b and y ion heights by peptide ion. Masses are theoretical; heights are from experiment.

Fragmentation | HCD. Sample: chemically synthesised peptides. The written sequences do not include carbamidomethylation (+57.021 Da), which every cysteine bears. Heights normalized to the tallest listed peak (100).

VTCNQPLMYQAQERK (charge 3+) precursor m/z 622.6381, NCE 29
1) 632.329(100) "y10++"
2) 833.395(62) "y13++"
3) 1263.651(38) "y10"
4) 753.380(37) "y12++"
5) 883.919(34) "y14++"
6) 147.113(26) "y1"
7) 922.474(26) "y7"
8) 201.123(23) "b2"
9) 631.352(23) "y5"
10) 1053.515(21) "y8"
11) 759.411(18) "y6"
12) 696.359(11) "y11++"
13) 560.315(9) "y4"
14) 527.261(8) "y8++"
15) 603.255(8) "b5"
16) 303.214(7) "y2"
17) 1166.599(6) "y9"
18) 461.741(5) "y7++"
19) 583.803(5) "y9++"
20) 432.257(4) "y3"
21) 813.392(4) "b7"
22) 316.180(2) "y5++"
23) 380.209(2) "y6++"
24) 475.197(2) "b4"
25) 700.308(2) "b6"
26) 1391.710(1) "y11"

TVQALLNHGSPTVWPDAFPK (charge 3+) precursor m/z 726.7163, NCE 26
1) 989.513(100) "y18++"
2) 925.483(70) "y17++"
3) 674.351(64) "y6"
4) 860.430(51) "y7"
5) 201.123(36) "b2"
6) 889.965(32) "y16++"
7) 1021.543(32) "b10"
8) 579.303(30) "y10++"
9) 1157.599(29) "y10"
10) 244.166(26) "y2"
11) 329.182(21) "b3"
12) 833.423(19) "y15++"
13) 462.271(18) "y4"
14) 1060.546(18) "y9"
15) 959.499(14) "y8"
16) 776.881(13) "y14++"
17) 1301.652(12) "y12"
18) 400.219(7) "b4"
19) 147.113(6) "y1"
20) 391.234(6) "y3"
21) 1118.595(5) "b11"
22) 337.679(4) "y6++"
23) 430.719(4) "y7++"
24) 577.298(4) "y5"
25) 934.510(4) "b9"
26) 967.992(4) "b18++"
27) 610.325(3) "b12++"

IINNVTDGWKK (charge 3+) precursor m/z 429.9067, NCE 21
1) 531.272(100) "y9++"
2) 587.814(58) "y10++"
3) 734.383(13) "y6"
4) 227.175(12) "b2"
5) 474.251(6) "y8++"
6) 455.261(5) "b4"
7) 633.336(5) "y5"
8) 833.452(4) "y7"
9) 147.113(2) "y1"
10) 259.658(2) "y4++"
11) 367.695(2) "y6++"
12) 554.330(2) "b5"
13) 275.208(1) "y2"
14) 341.218(1) "b3"
15) 417.229(1) "y7++"
16) 947.495(1) "y8"